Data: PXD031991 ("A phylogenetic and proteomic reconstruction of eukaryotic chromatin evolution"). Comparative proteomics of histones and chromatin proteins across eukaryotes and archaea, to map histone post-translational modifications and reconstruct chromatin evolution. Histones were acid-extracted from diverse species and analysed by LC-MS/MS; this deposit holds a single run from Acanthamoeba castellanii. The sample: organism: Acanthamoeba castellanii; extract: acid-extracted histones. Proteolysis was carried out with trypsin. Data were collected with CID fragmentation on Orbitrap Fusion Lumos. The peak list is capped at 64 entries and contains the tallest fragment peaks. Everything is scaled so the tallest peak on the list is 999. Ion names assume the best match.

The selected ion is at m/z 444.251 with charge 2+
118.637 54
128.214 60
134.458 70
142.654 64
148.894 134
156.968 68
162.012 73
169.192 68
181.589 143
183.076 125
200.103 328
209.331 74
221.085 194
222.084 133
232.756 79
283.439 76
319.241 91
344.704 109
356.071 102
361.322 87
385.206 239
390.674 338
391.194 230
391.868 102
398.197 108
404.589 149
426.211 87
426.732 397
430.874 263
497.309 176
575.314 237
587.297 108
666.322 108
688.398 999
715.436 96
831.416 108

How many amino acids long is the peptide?
The peptide has 7 residues.

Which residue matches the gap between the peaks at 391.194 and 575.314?
The gap is 184.120, which matches lysine (K) with propionylation, residue mass 184.121.

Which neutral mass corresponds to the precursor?
Multiplying (m/z − 1.00728) by 2 gives a neutral mass of 886.487 Da.

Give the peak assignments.
391.194  y3 +SER
575.314  y4 +K[Propionyl]
688.398  y5 +L
344.704  y5++
200.103  b2 +AQ
497.309  b4 +LK[Propionyl]
183.076  b2-NH3

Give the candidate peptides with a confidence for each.
AQLK[Propionyl]SER
P(correct): 0.90